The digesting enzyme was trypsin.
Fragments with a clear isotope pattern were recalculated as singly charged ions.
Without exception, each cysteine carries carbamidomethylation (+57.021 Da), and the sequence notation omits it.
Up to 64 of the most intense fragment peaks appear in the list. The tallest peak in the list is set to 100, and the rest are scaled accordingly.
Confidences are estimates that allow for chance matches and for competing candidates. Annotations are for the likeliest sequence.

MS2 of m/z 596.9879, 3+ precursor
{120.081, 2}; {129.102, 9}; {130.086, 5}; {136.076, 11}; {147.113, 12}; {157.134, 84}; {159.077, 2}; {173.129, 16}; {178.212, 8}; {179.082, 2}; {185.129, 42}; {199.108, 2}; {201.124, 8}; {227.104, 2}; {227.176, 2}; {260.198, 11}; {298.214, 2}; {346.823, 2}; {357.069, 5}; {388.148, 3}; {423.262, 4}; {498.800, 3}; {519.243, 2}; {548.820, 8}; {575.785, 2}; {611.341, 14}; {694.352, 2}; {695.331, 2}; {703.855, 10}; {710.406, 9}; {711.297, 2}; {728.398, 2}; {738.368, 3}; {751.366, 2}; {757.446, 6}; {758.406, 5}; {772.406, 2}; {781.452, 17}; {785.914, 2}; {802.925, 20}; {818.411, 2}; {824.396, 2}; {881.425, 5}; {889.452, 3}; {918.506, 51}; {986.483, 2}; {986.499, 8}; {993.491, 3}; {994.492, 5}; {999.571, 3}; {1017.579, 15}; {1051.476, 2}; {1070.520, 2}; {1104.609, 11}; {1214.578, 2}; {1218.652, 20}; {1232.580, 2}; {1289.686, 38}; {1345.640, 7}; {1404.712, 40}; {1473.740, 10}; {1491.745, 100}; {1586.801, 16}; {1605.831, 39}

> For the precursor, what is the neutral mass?
1787.942 Da, from (m/z − 1.00728) × 3.

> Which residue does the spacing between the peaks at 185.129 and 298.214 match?
The difference is 113.085, which corresponds to leucine or isoleucine (L/I), residue mass 113.084.

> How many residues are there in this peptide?
A total of 17 residues.

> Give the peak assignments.
147.113 y1; 260.198 y2; 423.262 y3; 611.341 y5; 710.406 y6; 781.452 y7; 918.506 y8; 1017.579 y9; 1104.609 y10; 1218.652 y11; 1289.686 y12; 1404.712 y13; 1491.745 y14; 802.925 y15^2; 185.129 b2; 298.214 b3; 129.102 y1-H2O; 130.086 y1-NH3; 999.571 y9-H2O; 694.352 y13-NH3^2; 1473.740 y14-H2O; 157.134 a2; 173.129 internal LS-CO; 201.124 internal LS; 227.176 internal IL; 388.148 internal SN(deam)AN; 136.076 imm(Y)

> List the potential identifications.
AILSN(deam)ANSVHAVSTYLK
Confidence in the match: highly likely
Other contenders: none close

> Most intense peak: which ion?
m/z 1491.745: y14, the last 14 residues (SNANSVHAVSTYLK), charge 1+.